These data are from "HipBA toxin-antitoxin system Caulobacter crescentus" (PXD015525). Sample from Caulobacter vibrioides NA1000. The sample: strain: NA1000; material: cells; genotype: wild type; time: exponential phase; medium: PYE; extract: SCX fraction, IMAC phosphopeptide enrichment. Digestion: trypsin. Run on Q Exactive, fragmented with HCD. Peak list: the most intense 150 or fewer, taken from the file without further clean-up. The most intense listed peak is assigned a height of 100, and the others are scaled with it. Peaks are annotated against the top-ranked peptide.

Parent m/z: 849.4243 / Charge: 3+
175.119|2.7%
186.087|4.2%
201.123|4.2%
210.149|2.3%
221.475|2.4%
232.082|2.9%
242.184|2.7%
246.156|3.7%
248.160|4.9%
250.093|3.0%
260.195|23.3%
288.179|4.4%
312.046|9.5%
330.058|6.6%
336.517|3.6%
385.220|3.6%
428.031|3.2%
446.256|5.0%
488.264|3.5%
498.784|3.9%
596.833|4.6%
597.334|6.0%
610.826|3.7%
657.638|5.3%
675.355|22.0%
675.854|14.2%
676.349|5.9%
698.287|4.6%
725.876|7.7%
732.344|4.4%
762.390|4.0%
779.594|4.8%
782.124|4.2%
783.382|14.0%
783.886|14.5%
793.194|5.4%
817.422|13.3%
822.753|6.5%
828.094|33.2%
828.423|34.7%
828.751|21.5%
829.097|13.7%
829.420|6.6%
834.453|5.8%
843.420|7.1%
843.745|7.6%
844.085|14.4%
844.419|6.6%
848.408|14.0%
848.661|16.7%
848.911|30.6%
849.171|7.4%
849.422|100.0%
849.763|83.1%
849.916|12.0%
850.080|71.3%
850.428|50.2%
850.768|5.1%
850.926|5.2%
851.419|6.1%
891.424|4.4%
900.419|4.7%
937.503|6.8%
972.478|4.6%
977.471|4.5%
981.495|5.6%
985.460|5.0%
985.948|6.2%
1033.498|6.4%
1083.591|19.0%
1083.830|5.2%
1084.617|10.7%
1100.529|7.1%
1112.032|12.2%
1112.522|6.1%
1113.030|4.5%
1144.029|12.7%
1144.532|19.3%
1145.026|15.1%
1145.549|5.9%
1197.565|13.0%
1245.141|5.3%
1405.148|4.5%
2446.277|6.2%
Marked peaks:
260.195 y2 +LK
446.256 y4 +AD
834.453 y8
981.495 y9 +M(ox)
1197.565 y11 +TD
732.344 y13²⁺ +HE
488.264 b3 +LW(diox)R
498.784 b8²⁺
1083.591 b9 +S
610.826 b10²⁺ +H
675.355 b11²⁺ +E
725.876 b12²⁺ +T
783.382 b13²⁺ +D
900.419 b15²⁺ +M(ox)S
1144.029 b20²⁺
242.184 y2-H2O
817.422 y8-NH3
891.424 b15-H2O²⁺
985.460 b17-H2O²⁺
985.948 b17-NH3²⁺
828.094 p-CH4SO³⁺
843.420 p-H2O³⁺
849.422 p³⁺
186.087 int NA
675.854 b11²⁺ iso1
676.349 b11²⁺ iso2
783.886 b13²⁺ iso1
828.423 p-CH4SO³⁺ iso1
828.751 p-CH4SO³⁺ iso2
849.763 p³⁺ iso1
1144.532 b20²⁺ iso1
1145.026 b20²⁺ iso2
Likeliest peptide: LW(diox)RLPLNASHETDM(ox)SSTIADLK
Match probability: 0.85
Also possible: none
Modifications: dioxidation on W2 and oxidation on M14
Formula: C109H176N30O38S
Calculated mass: 2545.2483 Da
Precursor mass error: +1.1 ppm
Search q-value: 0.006
Species: Caulobacter vibrioides